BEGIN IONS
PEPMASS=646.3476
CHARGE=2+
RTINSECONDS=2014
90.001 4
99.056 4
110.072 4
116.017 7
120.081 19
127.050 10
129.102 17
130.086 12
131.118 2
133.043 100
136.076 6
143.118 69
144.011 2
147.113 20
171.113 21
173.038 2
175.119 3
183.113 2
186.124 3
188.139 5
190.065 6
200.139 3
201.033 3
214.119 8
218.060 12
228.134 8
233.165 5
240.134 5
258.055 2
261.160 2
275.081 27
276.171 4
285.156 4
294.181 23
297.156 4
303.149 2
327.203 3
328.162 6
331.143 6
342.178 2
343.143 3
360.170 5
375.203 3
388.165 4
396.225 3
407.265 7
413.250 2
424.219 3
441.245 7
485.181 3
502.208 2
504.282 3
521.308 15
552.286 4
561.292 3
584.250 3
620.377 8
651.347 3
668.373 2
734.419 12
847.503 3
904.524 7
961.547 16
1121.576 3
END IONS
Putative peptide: GLC[Carbamidomethyl]GGLNVNLFK
Est. probability: 99%
Modified residues: carbamidomethylation on C3
Chemical formula: C57H94N16O16S
Error: +4.0 ppm
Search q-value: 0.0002
From protein: ATP synthase gamma chain (atpG, A0A191W7G4)
Taxon: Vibrio anguillarum
Assigned peaks:
133.043: immonium C(cam)
143.118: a2
275.081: int C[Carbamidomethyl]GG
294.181: y2
171.113: b2
147.113: y1
120.081: immonium F
129.102: y1-H2O
961.547: y9
521.308: y4
734.419: y6
130.086: y1-NH3
218.060: int C[Carbamidomethyl]G
228.134: int LN
214.119: int NV
620.377: y5
904.524: y8
441.245: int LNVN
407.265: y3
331.143: b3
328.162: int NVN
190.065: int C[Carbamidomethyl]G-CO
360.170: a4
233.165: int LF-CO
285.156: int GLN
388.165: b4
276.171: y2-H2O
1121.576: y10
327.203: int LNV
847.503: y7
504.282: y4-NH3
200.139: int LN-CO
375.203: int NLF
561.292: y10 2+
186.124: int NV-CO
261.160: int LF
342.178: int GGLN
303.149: a3

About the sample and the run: Source species: Vibrio anguillarum. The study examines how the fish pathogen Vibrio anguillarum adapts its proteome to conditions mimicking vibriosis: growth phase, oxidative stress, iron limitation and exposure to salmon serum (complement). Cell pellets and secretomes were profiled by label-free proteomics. Proteolysis: trypsin. Instrument and fragmentation method: Q Exactive, HCD.